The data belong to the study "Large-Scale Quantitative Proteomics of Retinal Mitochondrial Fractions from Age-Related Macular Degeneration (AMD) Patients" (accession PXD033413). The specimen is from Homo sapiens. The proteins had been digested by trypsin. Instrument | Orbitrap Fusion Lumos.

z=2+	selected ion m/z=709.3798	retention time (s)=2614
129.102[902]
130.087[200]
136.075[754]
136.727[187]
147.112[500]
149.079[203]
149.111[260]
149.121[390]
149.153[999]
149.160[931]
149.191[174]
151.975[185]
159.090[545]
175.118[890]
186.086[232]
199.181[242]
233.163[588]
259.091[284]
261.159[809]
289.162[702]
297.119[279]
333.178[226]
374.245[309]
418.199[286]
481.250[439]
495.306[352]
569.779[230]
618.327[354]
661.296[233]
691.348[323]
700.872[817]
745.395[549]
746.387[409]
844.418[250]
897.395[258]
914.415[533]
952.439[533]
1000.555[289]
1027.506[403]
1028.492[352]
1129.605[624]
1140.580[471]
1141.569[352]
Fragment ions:
y1	175.118
y2	289.162
y3	418.199
y5	661.296
b2	261.159
b3	374.245
b8	1000.555
b9	1129.605
y7-NH3	914.415
y8-NH3	1027.506
y9-NH3	1140.580
a2	233.163
precursor-NH3++	700.872
Peptide call: FLLINRNEENR (almost certain)
Modifications: none
Precursor mass error: -1.6 ppm
Intensity explained: 37%
Bonds covered: 6 of 10
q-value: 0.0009
Neutral mass: 1416.745 Da
Residues whose order the peaks leave open: F1-L2, I4-R6, N7-E8